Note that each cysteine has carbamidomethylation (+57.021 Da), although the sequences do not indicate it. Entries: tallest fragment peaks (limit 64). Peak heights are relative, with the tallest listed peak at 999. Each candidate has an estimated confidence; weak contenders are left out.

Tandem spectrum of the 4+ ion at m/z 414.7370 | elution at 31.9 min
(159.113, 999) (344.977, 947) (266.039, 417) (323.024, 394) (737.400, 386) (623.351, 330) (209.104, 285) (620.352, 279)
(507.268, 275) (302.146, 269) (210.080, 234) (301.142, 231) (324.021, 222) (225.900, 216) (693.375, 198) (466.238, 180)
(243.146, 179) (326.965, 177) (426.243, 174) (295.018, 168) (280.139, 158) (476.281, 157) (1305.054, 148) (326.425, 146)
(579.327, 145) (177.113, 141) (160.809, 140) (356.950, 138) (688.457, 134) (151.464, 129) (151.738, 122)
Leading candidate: SVAHALNILNFSNKK
Confidence: 0.90
Mods: none
Monoisotopic mass: 1654.9155 Da
Precursor error: +2.1 ppm
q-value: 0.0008
Observed mass: 1654.919 Da
Stretches of unproven order: S1-A5, S12-K15
Peak identities:
(159.113, 999) [a2] (344.977, 947) [?] (266.039, 417) [?] (323.024, 394) [?] (737.400, 386) [y6] (623.351, 330) [y5] (209.104, 285) [?] (620.352, 279) [?]
(507.268, 275) [?] (302.146, 269) [?] (210.080, 234) [?] (301.142, 231) [?] (324.021, 222) [?] (225.900, 216) [?] (693.375, 198) [b7] (466.238, 180) [b5]
(243.146, 179) [?] (326.965, 177) [?] (426.243, 174) [?] (295.018, 168) [?] (280.139, 158) [internal AHA] (476.281, 157) [y4] (1305.054, 148) [?] (326.425, 146) [?]
(579.327, 145) [b6] (177.113, 141) [?] (160.809, 140) [?] (356.950, 138) [?] (688.457, 134) [?] (151.464, 129) [?] (151.738, 122) [?]

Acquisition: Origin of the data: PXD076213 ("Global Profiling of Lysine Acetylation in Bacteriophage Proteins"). The peptides result from digestion with trypsin. Acquisition: HCD on Q Exactive HF.